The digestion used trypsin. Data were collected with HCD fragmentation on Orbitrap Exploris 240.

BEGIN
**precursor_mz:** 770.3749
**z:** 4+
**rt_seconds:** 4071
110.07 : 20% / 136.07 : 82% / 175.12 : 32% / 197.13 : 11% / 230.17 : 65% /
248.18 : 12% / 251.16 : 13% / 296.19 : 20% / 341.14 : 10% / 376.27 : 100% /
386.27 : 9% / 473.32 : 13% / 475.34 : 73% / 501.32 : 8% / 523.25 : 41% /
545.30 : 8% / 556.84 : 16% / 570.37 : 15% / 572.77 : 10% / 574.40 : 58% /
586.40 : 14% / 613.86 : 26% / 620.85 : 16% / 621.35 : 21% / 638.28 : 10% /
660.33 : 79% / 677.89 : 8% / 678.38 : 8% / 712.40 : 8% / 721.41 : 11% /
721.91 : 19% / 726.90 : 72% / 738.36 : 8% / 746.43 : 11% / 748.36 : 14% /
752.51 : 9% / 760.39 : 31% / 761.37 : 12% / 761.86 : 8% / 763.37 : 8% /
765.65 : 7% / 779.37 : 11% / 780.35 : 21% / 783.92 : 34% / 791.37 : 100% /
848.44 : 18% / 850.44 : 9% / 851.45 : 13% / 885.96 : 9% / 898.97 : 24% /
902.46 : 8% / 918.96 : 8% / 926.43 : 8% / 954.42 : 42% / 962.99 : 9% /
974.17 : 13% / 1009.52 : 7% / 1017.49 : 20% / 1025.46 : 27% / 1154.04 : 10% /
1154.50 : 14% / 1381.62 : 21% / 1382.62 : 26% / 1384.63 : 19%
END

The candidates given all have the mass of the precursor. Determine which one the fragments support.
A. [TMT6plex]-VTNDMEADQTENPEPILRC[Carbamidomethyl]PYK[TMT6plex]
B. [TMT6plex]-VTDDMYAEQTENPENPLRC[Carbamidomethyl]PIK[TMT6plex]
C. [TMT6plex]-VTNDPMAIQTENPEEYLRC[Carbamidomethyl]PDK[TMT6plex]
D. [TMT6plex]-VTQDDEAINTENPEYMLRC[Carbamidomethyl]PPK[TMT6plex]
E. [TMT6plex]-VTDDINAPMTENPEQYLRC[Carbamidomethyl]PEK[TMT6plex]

Choice B, [TMT6plex]-VTDDMYAEQTENPENPLRC[Carbamidomethyl]PIK[TMT6plex].

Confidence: 0.99
Annotation:
376.27: y1
791.37: b5
136.07: immonium Y
660.33: b4
726.90: y10++
230.17: whole tag
954.42: b6
783.92: y11++
1025.46: b7
613.86: y8++
898.97: y13++
848.44: y12++
556.84: y7++
1154.50: b8
586.40: y3
746.43: y4
341.14: internal-ENP
962.99: y14++
926.43: a6
545.30: b3
763.37: y17+++